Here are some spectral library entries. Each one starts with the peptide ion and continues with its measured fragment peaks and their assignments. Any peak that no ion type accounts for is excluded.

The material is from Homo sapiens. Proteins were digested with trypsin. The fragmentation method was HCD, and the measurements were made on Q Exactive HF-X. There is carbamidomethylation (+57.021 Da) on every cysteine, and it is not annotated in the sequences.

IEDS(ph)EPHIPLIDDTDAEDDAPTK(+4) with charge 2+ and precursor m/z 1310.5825
1261.607;100 <precursor-98^2+>,
1619.762;100 <y15>,
903.422;53 <b8-98>,
349.239;34 <y3>,
420.276;26 <y4>,
790.338;22 <b7-98>,
1001.398;18 <b8>,
850.410;15 <y8>,
235.119;14 <int PH>,
983.984;13 <y18^2+>,
888.313;12 <b7>,
1066.485;11 <y10>,
535.303;11 <y5>,
973.404;11 <a8>,
1181.507;11 <y11>,
1296.540;10 <y12>,
2173.945;9 <b20-98>,
2102.917;9 <b19-98>,
1601.752;8 <y15-18>,
1732.849;8 <y16>,
650.331;6 <y6>,
1140.534;6 <y21-98^2+>,
1456.698;5 <b13-98>,
1672.786;5 <b15-98>,
1341.674;5 <b12-98>,
762.350;5 <y7-17>,
1302.093;5 <precursor-18^2+ isotope>,
1083.019;4 <y20-98^2+>,
1409.629;4 <y13>,
1966.988;4 <y18>,
556.226;4 <b5-98>,
331.229;4 <y3-18>,
1987.888;4 <b18-98>,
1226.650;4 <b11-98>,
779.378;3 <y7>,
1113.569;3 <b10-98>,
1132.011;3 <y20^2+>,
252.186;3 <y2>,
965.435;3 <y9>,
1301.586;2 <precursor-18^2+>,
2200.893;2 <b19>,
1522.727;2 <y14>,
2085.885;2 <b18>,
1554.693;2 <b13>,
1048.494;2 <y19^2+>,
860.323;2 <a7>,
1439.648;2 <b12>,
1205.052;2 <y22-98^2+>,
1324.624;2 <b11>,
975.456;2 <y18-17^2+>,
1770.757;2 <b15>,
1040.007;2 <y19-17^2+>,
1872.879;2 <b17-98>,
1211.547;2 <b10>,
633.303;2 <y6-17>,
402.265;1 <y4-18>,
1087.465;1 <b20-98^2+>,
427.183;1 <b4-98>
Assignment confidence: 0.99